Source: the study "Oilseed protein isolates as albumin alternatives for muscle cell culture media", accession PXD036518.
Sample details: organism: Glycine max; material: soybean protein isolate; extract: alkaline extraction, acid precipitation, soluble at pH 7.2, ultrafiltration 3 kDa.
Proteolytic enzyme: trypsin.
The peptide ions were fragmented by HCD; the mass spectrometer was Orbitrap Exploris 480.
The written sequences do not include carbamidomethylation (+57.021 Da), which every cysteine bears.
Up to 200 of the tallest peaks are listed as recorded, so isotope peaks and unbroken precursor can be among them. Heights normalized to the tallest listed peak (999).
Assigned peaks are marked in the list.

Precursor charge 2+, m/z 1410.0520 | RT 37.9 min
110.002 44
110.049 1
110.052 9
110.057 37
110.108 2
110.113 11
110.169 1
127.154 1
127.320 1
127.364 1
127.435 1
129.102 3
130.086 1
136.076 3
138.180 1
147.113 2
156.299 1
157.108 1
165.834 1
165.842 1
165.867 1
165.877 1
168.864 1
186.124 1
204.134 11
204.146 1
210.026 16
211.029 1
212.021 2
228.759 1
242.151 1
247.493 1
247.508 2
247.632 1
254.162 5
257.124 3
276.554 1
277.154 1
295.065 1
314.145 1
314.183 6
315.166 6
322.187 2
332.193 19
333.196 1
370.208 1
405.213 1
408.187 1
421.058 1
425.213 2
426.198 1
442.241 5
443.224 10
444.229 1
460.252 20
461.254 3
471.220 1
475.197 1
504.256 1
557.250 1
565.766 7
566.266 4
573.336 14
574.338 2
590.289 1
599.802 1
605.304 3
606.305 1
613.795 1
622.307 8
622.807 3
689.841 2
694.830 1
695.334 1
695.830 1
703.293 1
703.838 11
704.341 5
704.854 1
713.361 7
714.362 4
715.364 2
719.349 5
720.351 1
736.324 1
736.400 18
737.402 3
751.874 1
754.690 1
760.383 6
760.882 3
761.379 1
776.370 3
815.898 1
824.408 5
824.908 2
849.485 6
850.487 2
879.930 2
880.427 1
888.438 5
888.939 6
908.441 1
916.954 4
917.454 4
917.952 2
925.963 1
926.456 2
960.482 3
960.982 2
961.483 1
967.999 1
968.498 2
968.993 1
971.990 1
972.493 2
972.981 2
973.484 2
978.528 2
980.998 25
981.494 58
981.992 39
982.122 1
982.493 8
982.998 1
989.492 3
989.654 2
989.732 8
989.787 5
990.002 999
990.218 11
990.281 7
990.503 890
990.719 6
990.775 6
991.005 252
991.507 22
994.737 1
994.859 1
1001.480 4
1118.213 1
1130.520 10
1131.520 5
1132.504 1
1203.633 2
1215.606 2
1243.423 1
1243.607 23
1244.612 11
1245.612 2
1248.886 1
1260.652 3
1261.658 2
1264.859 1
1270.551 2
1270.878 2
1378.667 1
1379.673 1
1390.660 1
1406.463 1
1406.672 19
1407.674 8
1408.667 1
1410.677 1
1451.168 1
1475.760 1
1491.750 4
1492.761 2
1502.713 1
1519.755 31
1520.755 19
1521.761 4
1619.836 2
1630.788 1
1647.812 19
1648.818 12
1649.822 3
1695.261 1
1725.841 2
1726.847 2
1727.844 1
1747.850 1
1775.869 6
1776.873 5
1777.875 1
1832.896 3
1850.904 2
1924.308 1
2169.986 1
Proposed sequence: unassigned
Precursor neutral mass: 2818.089 Da